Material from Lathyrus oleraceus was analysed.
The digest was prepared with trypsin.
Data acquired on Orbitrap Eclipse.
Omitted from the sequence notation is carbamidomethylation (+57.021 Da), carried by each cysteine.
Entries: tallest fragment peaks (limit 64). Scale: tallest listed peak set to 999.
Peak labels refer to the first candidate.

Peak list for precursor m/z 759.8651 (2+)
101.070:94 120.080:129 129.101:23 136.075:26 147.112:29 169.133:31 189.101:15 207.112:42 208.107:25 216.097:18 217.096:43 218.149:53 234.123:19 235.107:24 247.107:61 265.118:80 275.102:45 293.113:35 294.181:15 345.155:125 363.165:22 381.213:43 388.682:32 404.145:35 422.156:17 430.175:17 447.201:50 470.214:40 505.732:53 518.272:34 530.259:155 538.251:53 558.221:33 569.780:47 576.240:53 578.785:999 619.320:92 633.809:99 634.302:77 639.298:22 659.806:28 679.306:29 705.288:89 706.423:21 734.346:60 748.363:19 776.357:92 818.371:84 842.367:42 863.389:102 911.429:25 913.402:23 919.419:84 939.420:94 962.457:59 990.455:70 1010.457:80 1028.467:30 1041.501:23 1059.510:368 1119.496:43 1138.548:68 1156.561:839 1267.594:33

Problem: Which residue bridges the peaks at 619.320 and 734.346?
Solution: Between the peaks lies a gap of 115.026, matching aspartate (D), for which the residue mass is 115.027.

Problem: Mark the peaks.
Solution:
101.070  immonium Q
120.080  immonium F
129.101  y1-H2O
136.075  immonium Y
147.112  y1
207.112  a2
216.097  internal-SQ
217.096  b2-H2O
218.149  y2
235.107  b2
294.181  internal-PPV
345.155  b3-H2O
363.165  b3
381.213  y3
518.272  y4
530.259  y9²⁺
538.251  internal-PPVED
569.780  y10-H2O²⁺
578.785  y10²⁺
619.320  y5
633.809  y11-H2O²⁺
634.302  y11-NH3²⁺
639.298  internal-PPVEDT
679.306  internal-PVEDTH
734.346  y6
863.389  y7
962.457  y8
1041.501  y9-H2O
1059.510  y9
1138.548  y10-H2O
1156.561  y10
1267.594  y11-NH3

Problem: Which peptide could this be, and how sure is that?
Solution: FSQPPVEDTHYAK [very strong]